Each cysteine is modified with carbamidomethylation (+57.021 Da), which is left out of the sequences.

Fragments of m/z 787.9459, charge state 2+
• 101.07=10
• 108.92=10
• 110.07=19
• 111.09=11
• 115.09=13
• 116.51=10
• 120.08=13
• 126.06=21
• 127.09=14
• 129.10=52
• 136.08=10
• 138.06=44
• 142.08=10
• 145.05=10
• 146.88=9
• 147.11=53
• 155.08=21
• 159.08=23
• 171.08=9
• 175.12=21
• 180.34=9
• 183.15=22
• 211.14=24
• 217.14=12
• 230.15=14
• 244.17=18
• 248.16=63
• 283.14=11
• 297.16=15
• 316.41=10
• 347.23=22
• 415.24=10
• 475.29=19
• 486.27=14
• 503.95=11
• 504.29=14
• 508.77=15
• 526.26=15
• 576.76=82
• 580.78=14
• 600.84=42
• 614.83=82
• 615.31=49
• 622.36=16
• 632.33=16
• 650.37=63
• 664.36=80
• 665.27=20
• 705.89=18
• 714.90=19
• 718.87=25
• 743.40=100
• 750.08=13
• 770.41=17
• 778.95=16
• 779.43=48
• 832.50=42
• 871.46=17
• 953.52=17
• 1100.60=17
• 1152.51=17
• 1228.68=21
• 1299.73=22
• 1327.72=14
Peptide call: RGQCIKPLFGAVTK
Conf.: confident, 99%
Calculated monoisotopic mass: 1573.8763 Da | Error: +0.6 ppm | Explained intensity: 54% | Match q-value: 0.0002 | Protein's organism: Homo sapiens
Assignments:
147.11 y1+ +K
248.16 y2+ +T
347.23 y3+ +V
475.29 y5+ +GA
622.36 y6+ +F
832.50 y8+ +PL
615.31 b5+
743.40 b6+ +K
953.52 b8+ +PL
1100.60 b9+ +F
1228.68 b11+ +GA
614.83 b11++
1327.72 b12+ +V
664.36 b12++
714.90 b13++ +T
129.10 y1-H2O+
230.15 y2-H2O+
705.89 b13-H2O++
778.95 prec-H2O++
779.43 prec-NH3++
183.15 PL-CO internal
211.14 PL internal
415.24 PLFG internal
486.27 PLFGA internal
101.07 imm Q
120.08 imm F

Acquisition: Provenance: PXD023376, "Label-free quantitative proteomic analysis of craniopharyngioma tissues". The sample originates from Homo sapiens. Sample details: material: tumor tissue; clinical group: papillary craniopharyngioma. For digestion, trypsin was used. Instrument = Q Exactive Plus; fragmentation = HCD.